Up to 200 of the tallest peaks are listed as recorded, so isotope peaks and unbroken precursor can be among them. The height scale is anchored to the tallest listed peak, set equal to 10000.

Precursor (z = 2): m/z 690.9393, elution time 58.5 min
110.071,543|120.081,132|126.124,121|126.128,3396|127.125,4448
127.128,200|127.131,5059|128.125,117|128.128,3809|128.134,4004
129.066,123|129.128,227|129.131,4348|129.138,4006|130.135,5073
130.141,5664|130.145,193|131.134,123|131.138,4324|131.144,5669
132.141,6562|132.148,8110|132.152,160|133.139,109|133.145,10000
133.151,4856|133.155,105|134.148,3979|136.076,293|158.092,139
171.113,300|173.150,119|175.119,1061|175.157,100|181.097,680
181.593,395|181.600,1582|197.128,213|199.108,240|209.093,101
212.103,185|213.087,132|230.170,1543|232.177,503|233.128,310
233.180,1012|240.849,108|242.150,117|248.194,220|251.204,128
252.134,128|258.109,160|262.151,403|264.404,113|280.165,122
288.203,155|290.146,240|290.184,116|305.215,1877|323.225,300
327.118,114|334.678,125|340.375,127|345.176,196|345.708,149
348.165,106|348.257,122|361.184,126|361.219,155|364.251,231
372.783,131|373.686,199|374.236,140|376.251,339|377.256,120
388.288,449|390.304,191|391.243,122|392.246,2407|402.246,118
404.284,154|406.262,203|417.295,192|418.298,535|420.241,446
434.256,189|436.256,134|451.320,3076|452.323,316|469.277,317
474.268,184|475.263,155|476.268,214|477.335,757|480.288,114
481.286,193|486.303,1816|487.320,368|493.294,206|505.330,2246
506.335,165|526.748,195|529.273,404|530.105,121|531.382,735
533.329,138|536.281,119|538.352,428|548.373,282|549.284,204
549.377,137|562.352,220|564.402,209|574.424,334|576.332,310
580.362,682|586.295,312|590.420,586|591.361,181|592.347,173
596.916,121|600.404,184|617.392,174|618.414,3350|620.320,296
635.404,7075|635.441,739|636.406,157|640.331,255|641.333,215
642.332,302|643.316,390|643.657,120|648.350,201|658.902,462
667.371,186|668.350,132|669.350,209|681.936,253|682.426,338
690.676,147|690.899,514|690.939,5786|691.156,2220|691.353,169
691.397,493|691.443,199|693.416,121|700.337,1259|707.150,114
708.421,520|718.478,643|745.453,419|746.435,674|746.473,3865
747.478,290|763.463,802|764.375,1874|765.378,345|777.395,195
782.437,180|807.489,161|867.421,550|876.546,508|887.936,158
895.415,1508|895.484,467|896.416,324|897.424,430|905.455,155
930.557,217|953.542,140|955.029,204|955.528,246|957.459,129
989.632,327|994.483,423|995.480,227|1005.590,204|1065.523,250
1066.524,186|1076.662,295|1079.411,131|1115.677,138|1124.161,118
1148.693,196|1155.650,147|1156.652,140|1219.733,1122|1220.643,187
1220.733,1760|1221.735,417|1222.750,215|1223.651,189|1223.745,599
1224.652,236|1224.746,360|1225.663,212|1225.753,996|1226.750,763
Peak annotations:
| m/z | ion |
|---|---|
| 451.32 | y1 |
| 538.35 | y2 |
| 635.40 | y3 |
| 763.46 | y4 |
| 876.55 | y5 |
| 989.63 | y6 |
| 392.25 | b1 |
| 505.33 | b2 |
| 618.41 | b3 |
| 746.47 | b4 |
| 930.56 | b6 |
| 617.39 | y3-H2O |
| 745.45 | y4-H2O |
| 746.44 | y4-NH3 |
| 487.32 | b2-H2O |
| 600.40 | b3-H2O |
| 364.25 | a1 |
| 477.34 | a2 |
| 590.42 | a3 |
| 718.48 | a4 |
| 681.94 | parent-H2O++ |
| 682.43 | parent-NH3++ |
| 690.94 | parent++ |
| 242.15 | internal LQ |
| 305.22 | intact tag |
| 126.12 | reporter ion |
| 126.13 | reporter ion |
| 127.13 | reporter ion |
| 127.13 | reporter ion |
| 127.13 | reporter ion |
| 128.13 | reporter ion |
| 128.13 | reporter ion |
| 128.13 | reporter ion |
| 129.13 | reporter ion |
| 129.13 | reporter ion |
| 129.14 | reporter ion |
| 130.14 | reporter ion |
| 130.14 | reporter ion |
| 130.15 | reporter ion |
| 131.13 | reporter ion |
| 131.14 | reporter ion |
| 131.14 | reporter ion |
| 132.14 | reporter ion |
| 132.15 | reporter ion |
| 132.15 | reporter ion |
| 133.14 | reporter ion |
| 133.15 | reporter ion |
| 133.15 | reporter ion |
| 133.16 | reporter ion |
| 134.15 | reporter ion |
| 452.32 | y1 isotope |
| 506.34 | b2 isotope |
| 636.41 | y3 isotope |
| 747.48 | b4 isotope |
Best candidate: (tmtpro)-SLLQPSK(tmtpro) [99%]
Elemental formula: C50[13C]14H111N11[15N]4O17; Precursor error: +0.5 ppm; Explained intensity: 71%; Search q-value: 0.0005; From protein: Complement component C8 alpha chain (C8a, Q8K182); Organism: Mus musculus; Observed mass: 1379.864 Da; Stretches of unproven order: none

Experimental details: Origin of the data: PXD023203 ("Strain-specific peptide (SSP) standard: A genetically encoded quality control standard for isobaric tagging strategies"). Taxonomy: Mus musculus. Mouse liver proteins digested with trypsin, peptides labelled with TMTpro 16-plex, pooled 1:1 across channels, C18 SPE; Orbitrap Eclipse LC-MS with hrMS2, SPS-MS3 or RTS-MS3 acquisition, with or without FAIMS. Conditions of this sample: material: liver; mixed channels: liver from 8 mouse strains (129S1/SvImJ, A/J, C57BL/6J, CAST/EiJ, NOD/ShiLtJ, NZO/HlLtJ, PWK/PhJ, WSB/EiJ). The proteins had been digested by trypsin. Fragmentation: HCD; instrument: Orbitrap Eclipse.